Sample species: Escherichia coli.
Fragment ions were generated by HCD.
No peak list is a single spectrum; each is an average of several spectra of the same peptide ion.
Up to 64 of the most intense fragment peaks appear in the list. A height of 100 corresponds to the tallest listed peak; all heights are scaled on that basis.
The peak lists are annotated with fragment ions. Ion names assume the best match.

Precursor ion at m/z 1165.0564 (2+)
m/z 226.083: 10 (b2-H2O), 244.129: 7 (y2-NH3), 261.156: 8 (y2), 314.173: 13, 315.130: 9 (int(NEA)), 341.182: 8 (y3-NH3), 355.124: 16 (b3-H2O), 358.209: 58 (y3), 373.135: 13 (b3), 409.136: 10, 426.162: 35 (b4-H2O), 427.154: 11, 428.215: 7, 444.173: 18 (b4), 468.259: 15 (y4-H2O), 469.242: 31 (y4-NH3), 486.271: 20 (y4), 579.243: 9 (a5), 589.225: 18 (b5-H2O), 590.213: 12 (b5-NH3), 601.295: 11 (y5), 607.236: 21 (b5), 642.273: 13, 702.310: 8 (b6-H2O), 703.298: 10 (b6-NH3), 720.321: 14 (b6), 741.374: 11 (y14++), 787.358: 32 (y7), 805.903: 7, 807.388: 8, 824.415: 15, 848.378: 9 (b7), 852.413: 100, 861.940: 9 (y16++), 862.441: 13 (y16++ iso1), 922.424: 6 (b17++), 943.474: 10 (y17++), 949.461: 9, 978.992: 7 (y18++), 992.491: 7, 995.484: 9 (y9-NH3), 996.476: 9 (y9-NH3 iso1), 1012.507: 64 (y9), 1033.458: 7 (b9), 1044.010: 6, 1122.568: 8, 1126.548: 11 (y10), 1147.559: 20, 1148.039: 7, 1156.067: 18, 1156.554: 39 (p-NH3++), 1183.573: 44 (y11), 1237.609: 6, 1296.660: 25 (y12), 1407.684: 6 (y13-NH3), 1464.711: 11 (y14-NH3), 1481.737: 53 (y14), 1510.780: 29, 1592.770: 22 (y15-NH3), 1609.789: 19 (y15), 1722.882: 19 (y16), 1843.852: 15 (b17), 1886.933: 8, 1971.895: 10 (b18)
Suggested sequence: ENEAYLQGQLGNPKGEDQPNK
Confidence: firm, 99%
Modifications: none
Elemental formula: C98H153N29O37
Share of listed intensity explained: 73%
Bonds covered: 14 of 20
Residues whose order the peaks leave open: E1-E3, G8-Q9, P13-K14, G15-E16, N20-K21